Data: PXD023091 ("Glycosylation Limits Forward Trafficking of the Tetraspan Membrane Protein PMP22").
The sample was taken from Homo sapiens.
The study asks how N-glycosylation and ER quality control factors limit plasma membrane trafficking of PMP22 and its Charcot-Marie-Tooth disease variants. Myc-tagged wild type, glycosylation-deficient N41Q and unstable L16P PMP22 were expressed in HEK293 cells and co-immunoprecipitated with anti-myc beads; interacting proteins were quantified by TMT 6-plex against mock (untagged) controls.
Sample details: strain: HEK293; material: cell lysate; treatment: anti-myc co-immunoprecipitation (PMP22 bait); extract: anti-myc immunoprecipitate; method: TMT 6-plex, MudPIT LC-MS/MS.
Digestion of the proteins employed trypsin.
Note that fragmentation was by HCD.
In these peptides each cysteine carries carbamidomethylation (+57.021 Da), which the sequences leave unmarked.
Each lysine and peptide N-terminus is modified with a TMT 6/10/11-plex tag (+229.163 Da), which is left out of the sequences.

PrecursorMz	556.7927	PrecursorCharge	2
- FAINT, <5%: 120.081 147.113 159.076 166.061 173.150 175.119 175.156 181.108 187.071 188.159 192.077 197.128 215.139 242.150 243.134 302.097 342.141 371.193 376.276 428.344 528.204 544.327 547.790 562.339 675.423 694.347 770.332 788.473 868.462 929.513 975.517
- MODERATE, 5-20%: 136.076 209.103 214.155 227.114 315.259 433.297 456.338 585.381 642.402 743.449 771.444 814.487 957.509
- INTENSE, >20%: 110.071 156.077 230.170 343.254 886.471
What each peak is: 156.077 [y1], 227.114 [y2], 342.141 [y3], 528.204 [y5], 770.332 [y7], 343.254 [b1], 456.338 [b2], 585.381 [b3], 642.402 [b4], 771.444 [b5], 886.471 [b6], 957.509 [b7], 209.103 [y2-H2O], 868.462 [b6-H2O], 315.259 [a1], 428.344 [a2], 743.449 [a5], 929.513 [a7], 547.790 [precursor-H2O++], 159.076 [int. EG-CO], 187.071 [int. EG], 215.139 [int. LE-CO], 243.134 [int. LE], 302.097 [int. GED], 110.071 [imm(H)], 230.170 [intact tag]
ID: LLEGEDAH, probability 99%
Mods: only the fixed ones; Molecular formula: C45[13C]4H78N11[15N]O17; Precursor mass error: -0.4 ppm; Matched intensity: 87%; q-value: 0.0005; Observed mass: 1111.571 Da; Peptide ends: one end was not made by the enzyme; Order not shown by the fragments: none